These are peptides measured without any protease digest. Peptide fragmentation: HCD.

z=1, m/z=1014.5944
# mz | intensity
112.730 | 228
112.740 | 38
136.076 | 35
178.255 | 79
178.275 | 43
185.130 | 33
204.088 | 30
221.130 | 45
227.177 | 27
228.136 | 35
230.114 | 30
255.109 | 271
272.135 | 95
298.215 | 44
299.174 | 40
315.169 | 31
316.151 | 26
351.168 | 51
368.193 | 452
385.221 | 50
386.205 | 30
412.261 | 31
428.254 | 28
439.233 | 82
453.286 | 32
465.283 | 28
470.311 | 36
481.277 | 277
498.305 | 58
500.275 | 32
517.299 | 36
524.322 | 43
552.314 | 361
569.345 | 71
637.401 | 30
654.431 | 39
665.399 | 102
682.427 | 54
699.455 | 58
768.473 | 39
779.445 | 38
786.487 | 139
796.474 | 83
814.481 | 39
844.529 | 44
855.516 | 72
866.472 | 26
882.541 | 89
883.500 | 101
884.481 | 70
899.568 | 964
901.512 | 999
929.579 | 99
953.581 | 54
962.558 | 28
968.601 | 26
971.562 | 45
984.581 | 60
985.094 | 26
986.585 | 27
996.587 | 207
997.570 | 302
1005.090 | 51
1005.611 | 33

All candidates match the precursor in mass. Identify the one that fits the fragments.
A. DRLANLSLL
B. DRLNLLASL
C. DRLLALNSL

C
The b and y ions that match come to 4 for A, 5 for B and 9 for C.

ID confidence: 99%
Explained peaks: 185.130 = int. LA | 227.177 = int. LL | 228.136 = int. LN | 272.135 = b2 | 298.215 = int. LLA | 299.174 = int. ALN | 315.169 = y3-H2O | 385.221 = b3 | 386.205 = int. ALNS | 428.254 = y4-H2O | 470.311 = a4 | 481.277 = b4-NH3 | 498.305 = b4 | 500.275 = y5-NH3 | 517.299 = y5 | 552.314 = b5-NH3 | 569.345 = b5 | 654.431 = a6 | 665.399 = b6-NH3 | 682.427 = b6 | 768.473 = a7 | 779.445 = b7-NH3 | 796.474 = b7 | 866.472 = b8-NH3 | 882.541 = y8-NH3 | 883.500 = b8 | 899.568 = y8 | 996.587 = precursor-H2O | 997.570 = precursor-NH3